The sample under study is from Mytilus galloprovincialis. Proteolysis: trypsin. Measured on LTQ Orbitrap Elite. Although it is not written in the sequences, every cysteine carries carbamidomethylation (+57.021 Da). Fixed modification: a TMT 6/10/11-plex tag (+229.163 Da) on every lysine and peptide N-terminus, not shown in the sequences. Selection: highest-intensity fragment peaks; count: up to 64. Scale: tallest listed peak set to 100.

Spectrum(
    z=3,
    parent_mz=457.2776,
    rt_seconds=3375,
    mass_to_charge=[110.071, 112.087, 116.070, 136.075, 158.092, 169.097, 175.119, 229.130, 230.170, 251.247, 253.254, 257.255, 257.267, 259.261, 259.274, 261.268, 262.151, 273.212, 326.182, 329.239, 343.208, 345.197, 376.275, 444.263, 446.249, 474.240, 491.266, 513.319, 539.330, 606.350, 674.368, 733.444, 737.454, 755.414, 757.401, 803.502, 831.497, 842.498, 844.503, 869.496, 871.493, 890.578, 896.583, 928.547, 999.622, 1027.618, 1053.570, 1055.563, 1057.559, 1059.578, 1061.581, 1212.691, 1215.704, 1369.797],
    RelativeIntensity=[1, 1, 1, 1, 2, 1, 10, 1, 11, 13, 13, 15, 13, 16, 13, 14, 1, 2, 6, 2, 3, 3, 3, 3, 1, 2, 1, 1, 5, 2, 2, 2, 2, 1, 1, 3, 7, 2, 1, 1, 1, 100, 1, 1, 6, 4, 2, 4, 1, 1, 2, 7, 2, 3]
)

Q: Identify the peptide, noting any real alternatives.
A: DEKPVPAR
Confidence: confident

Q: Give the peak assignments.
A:
* 175.12 = y1
* 343.21 = y3
* 539.33 = y5
* 896.58 = y6
* 513.32 = y7 2+
* 345.20 = b1
* 474.24 = b2
* 831.50 = b3
* 928.55 = b4
* 1027.62 = b5
* 158.09 = y1-NH3
* 229.13 = y2-NH3
* 326.18 = y3-NH3
* 446.25 = a2
* 803.50 = a3
* 999.62 = a5
* 112.09 = imm R-NH3
* 230.17 = intact tag

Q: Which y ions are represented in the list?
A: y1, y3, y5, y6 and y7.

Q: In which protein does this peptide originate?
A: Uncharacterized protein (MGAL_10B022346, A0A8B6ETT5), residues 1182 to 1189.

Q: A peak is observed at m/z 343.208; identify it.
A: The signal at m/z 343.208 is annotated y3: the last 3 residues (PAR), charge 1+.